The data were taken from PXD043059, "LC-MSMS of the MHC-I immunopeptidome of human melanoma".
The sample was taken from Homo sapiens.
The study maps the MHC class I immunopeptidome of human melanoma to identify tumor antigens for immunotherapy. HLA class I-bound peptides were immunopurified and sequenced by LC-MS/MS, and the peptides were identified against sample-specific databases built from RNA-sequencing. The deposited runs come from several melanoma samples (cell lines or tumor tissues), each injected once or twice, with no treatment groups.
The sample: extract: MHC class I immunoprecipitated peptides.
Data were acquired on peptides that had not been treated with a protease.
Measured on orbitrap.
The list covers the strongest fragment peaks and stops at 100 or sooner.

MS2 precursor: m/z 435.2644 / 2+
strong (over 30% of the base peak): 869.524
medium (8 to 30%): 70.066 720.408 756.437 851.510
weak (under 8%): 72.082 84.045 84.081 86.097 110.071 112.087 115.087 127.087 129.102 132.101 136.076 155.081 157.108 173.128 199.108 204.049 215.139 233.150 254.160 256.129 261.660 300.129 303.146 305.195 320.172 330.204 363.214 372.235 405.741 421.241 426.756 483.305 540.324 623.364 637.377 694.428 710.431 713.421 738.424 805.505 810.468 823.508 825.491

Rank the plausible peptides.
RPTKGPTL
Confidence: near certain

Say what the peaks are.
70.066: immonium P
84.081: immonium K-NH3
86.097: immonium L/I
112.087: immonium R-NH3
132.101: y1
215.139: y2-H2O
233.150: y2
254.160: b2
256.129: internal GPT
261.660: b5-H2O++
330.204: y3
426.756: precursor-NH3++
483.305: b4
540.324: b5
637.377: b6
710.431: a7
713.421: y7
720.408: b7-H2O
738.424: b7
869.524: precursor

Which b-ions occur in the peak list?
b2, b4, b5, b6 and b7.

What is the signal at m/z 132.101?
m/z 132.101 is assigned as y1, that is, the last residue (L), charge 1+.

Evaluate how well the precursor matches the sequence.
The error is +1.4 ppm, given a calculated m/z of 435.2638.